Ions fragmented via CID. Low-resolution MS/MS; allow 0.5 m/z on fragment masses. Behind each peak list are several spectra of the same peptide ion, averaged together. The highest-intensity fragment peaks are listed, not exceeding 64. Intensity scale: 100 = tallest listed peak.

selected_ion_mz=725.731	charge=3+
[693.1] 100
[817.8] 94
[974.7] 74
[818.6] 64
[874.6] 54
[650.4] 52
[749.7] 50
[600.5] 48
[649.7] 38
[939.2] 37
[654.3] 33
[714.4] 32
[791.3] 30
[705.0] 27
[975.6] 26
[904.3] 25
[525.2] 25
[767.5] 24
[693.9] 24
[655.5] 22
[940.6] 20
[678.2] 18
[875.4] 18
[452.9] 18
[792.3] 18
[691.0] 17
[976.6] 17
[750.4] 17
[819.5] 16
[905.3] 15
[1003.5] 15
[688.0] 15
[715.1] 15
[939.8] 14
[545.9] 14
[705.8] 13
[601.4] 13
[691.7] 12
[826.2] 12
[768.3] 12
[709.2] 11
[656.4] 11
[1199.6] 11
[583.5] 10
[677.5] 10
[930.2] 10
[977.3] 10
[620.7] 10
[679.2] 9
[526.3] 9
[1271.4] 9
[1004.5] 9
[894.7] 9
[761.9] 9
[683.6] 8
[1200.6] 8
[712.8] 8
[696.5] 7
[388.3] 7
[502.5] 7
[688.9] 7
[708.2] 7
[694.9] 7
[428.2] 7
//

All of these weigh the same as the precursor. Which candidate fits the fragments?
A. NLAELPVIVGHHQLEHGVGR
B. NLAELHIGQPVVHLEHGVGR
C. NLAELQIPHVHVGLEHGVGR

B (NLAELHIGQPVVHLEHGVGR). Compare the matched b and y ions: 13 for A, 25 for B and 13 for C.

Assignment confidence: very strong, 99%
Fragment annotation: 388.3 is y4 | 525.2 is y5 | 654.3 is y6 | 767.5 is y7 | 904.3 is y8 | 452.9 is y8 2+ | 1003.5 is y9 | 1199.6 is y11 | 600.5 is y11 2+ | 693.1 is y13 2+ | 749.7 is y14 2+ | 817.8 is y15 2+ | 874.6 is y16 2+ | 583.5 is y16 3+ | 939.2 is y17 2+ | 974.7 is y18 2+ | 428.2 is b4 | 678.2 is b6 | 791.3 is b7 | 705.0 is b13 2+ | 826.2 is b15 2+ | 894.7 is b16 2+ | 650.4 is y18 3+ or a6 | 526.3 is y5 13C | 679.2 is b6 13C | 792.3 is b7 13C | 905.3 is y8 13C | 1004.5 is y9 13C | 1200.6 is y11 13C